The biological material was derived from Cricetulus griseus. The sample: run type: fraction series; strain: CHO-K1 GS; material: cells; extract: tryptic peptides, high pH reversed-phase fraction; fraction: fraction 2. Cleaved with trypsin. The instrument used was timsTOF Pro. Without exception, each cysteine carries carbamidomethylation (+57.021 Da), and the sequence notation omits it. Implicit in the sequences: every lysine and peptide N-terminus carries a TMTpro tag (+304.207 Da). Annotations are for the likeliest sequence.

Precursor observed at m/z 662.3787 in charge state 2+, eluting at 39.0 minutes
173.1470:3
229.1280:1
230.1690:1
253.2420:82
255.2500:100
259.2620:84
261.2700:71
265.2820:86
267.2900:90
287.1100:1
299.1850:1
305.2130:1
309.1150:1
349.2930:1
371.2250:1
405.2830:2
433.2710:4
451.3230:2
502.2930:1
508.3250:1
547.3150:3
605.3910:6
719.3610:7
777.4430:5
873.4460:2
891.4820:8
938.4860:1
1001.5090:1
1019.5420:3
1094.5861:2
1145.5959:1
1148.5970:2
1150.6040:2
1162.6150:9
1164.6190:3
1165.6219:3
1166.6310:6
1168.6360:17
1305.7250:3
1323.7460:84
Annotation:
  451.32 y1 +K
  605.39 y3 +PG
  777.44 y5 +DG
  891.48 y6 +N
  433.27 b1 +Q
  547.32 b2 +N
  719.36 b4 +DG
  873.45 b6 +PG
  405.28 a1
  1323.75 precursor
  305.21 cleaved tag
What it could be:
#1 QNDGPGK - probable, 90%
PTMs: only the fixed ones
Molecular formula: C44[13C]14H96N12[15N]4O18
Monoisotopic mass: 1322.7440 Da
Precursor mass error: -0.8 ppm
Matched intensity: 17%
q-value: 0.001
Neutral mass: 1322.743 Da
Order not fixed by the main ion series: D3-G4, P5-G6